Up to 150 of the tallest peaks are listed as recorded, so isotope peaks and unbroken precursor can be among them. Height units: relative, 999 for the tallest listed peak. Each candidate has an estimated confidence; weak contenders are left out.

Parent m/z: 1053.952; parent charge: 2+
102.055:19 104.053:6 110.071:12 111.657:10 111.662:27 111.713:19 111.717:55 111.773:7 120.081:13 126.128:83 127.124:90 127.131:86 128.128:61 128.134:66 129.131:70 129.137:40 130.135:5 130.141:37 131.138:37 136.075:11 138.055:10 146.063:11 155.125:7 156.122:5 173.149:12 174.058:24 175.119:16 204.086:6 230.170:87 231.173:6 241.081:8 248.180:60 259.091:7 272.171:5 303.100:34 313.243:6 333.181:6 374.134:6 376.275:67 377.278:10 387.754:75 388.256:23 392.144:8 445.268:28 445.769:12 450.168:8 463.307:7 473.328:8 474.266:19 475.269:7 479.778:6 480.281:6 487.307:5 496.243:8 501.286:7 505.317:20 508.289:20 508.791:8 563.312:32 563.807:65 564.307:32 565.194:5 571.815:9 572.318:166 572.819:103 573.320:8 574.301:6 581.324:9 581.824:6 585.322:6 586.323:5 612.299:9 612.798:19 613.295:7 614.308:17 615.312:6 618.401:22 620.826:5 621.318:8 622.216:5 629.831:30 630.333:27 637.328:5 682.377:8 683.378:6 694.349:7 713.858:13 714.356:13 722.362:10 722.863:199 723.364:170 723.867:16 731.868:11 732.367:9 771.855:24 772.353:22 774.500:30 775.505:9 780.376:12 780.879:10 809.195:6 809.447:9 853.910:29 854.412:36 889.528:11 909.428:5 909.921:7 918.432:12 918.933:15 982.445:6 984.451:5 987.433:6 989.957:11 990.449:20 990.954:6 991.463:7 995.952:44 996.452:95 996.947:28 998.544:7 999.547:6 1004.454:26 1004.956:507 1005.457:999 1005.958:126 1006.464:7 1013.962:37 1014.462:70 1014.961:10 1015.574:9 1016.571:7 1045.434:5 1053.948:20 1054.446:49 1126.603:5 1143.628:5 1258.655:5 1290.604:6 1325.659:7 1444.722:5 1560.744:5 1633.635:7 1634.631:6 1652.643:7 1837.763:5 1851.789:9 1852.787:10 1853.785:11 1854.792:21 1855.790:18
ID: (ac)-MEFDGEDQGS(ph)DRLEK(tmt) (near certain, 99%)
Mods: acetylation on the N-terminus, phosphorylation on S10 and a TMT 6/10/11-plex tag on K15
Formula: C81[13C]4H133N21[15N]O36PS
Calculated mass: 2105.8816 Da
Intensity explained: 74%
Backbone bonds with an ion: 10 of 14
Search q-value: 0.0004
Precursor neutral mass: 2105.889 Da
Residues the ladder does not order: E6-S10
Annotated peaks: y1 = 376.275; y2 = 505.317; y3 = 618.401; y4 = 774.500; y5 = 889.528; y11^2+ = 771.855; b1 = 174.058; b2 = 303.100; b3 = 450.168; b4 = 565.194; b5 = 622.216; y2-H2O = 487.307; y7-H3PO4 = 1015.574; y7-H3PO4^2+ = 508.289; y8-H3PO4 = 1143.628; y8-H3PO4^2+ = 572.318; y8-H2O^2+ = 612.299; y8-NH3^2+ = 612.798; y9-H3PO4 = 1258.655; y9-H3PO4^2+ = 629.831; y10-H3PO4^2+ = 694.349; y11-H3PO4 = 1444.722; y11-H3PO4^2+ = 722.863; y12-H3PO4^2+ = 780.376; y13-H3PO4^2+ = 853.910; y14-H3PO4^2+ = 918.432; b14-H3PO4 = 1633.635; a1 = 146.063; precursor-H3PO4^2+ = 1004.956; precursor-NH3^2+ = 1045.434; precursor^2+ = 1053.948; int(EFD-H2O) = 374.134; int(EFD) = 392.144; imm. E = 102.055; imm. M = 104.053; imm. F = 120.081; intact tag = 230.170; reporter = 126.128; reporter = 127.124; reporter = 127.131; reporter = 128.128; reporter = 128.134; reporter = 129.131; reporter = 129.137; reporter = 130.135; reporter = 130.141; reporter = 131.138; intact tag iso1 = 231.173; y1 iso1 = 377.278; y7-H3PO4^2+ iso1 = 508.791; y8-H3PO4^2+ iso1 = 572.819; y8-H3PO4^2+ iso2 = 573.320; y8-NH3^2+ iso1 = 613.295; y9-H3PO4^2+ iso1 = 630.333; y11-H3PO4^2+ iso1 = 723.364; y11-H3PO4^2+ iso2 = 723.867; y11^2+ iso1 = 772.353; y4 iso1 = 775.505; y12-H3PO4^2+ iso1 = 780.879; y13-H3PO4^2+ iso1 = 854.412; y14-H3PO4^2+ iso1 = 918.933; precursor-H3PO4^2+ iso1 = 1005.457; precursor-H3PO4^2+ iso2 = 1005.958; precursor-H3PO4^2+ iso3 = 1006.464; y7-H3PO4 iso1 = 1016.571; precursor^2+ iso1 = 1054.446; b14-H3PO4 iso1 = 1634.631

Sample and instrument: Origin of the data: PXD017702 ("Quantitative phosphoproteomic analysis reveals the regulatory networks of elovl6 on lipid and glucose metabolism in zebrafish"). The sample comes from Danio rerio. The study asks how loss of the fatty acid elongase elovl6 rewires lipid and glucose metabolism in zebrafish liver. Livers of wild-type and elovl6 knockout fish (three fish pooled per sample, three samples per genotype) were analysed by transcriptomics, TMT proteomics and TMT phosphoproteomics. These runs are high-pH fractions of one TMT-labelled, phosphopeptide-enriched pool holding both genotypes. The proteins underwent trypsin digestion. The instrument was Q Exactive Plus, and the fragmentation method was HCD.